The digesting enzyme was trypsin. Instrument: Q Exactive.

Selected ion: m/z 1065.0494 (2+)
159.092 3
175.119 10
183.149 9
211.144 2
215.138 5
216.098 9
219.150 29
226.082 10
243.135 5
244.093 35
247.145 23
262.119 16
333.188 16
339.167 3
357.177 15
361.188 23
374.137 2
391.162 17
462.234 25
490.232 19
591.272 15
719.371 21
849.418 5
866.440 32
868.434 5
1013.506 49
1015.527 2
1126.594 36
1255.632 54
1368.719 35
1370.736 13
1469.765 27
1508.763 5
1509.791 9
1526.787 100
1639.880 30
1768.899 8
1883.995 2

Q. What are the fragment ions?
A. y1 at 175.119 | TL internal at 215.138 | NE-CO internal at 216.098 | a2 at 219.150 | NE-H2O internal at 226.082 | EL internal at 243.135 | NE internal at 244.093 | b2 at 247.145 | FN internal at 262.119 | y3 at 333.188 | NEL-H2O internal at 339.167 | NEL internal at 357.177 | b3 at 361.188 | FNE internal at 391.162 | y4 at 462.234 | b4 at 490.232 | y5 at 591.272 | y6 at 719.371 | y7-NH3 at 849.418 | y7 at 866.440 | y8 at 1013.506 | y17²⁺ at 1015.527 | y9 at 1126.594 | y10 at 1255.632 | y11 at 1368.719 | y12 at 1469.765 | y13-H2O at 1508.763 | y13 at 1526.787 | y14 at 1639.880 | y15 at 1768.899

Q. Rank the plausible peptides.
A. VFNELGTLEIFFKEETGR, very high

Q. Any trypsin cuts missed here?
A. No cut occurred after K13, so the count is 1.